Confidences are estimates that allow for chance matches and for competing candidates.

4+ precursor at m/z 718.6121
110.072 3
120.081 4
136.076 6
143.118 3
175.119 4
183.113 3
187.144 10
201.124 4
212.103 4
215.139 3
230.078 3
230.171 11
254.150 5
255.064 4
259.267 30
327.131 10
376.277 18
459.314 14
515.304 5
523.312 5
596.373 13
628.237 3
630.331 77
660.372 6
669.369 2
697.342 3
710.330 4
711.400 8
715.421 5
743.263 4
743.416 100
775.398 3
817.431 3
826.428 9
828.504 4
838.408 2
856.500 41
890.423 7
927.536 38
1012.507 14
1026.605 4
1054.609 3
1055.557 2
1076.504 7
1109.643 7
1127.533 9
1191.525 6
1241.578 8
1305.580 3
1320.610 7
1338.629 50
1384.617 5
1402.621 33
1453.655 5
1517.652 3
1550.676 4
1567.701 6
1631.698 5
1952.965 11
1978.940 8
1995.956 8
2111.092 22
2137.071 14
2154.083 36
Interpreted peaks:
ion	m/z
imm H	110.072
VT-18 internal	183.113
TI-28 internal	187.144
VT internal	201.124
PN internal	212.103
TI internal	215.139
ND internal	230.078
whole tag	230.171
NDP internal	327.131
y1	376.277
y2-64	459.314
b3	515.304
y2	523.312
y3-64	596.373
PNDWD internal	628.237
b4	630.331
y3	660.372
y4-64	711.400
a5	715.421
PNDWDD internal	743.263
b5	743.416
y4	775.398
y5-64	826.428
a6	828.504
b6	856.500
y5	890.423
b7	927.536
y6-64	1012.507
b8	1026.605
y6	1076.504
b9-18	1109.643
y7-64	1127.533
y7	1191.525
y8-64	1241.578
y8	1305.580
y9-64	1338.629
y9-18	1384.617
y9	1402.621
y10-64	1453.655
y10	1517.652
y11-64	1567.701
y11	1631.698
Suggested sequence: [TMT6plex]-DGIDLIAVTINDPNDWDDHM[Oxidation]K[TMT6plex]
Estimated confidence: 99%
Precursor mass error: +1.1 ppm; Backbone bonds with an ion: 17 of 20; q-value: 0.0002; Organism: Bacillus subtilis; Order not fixed by the main ion series: D1-I3, T9-I10

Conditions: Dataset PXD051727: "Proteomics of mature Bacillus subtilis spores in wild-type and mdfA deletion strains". Sampled organism(s): Bacillus subtilis PY79. Recorded for this sample: strain: PY79; material: mature spores; extract: high pH reversed-phase peptide fraction; fraction: 2. Cleavage enzyme: trypsin. Instrument of acquisition: Orbitrap Fusion.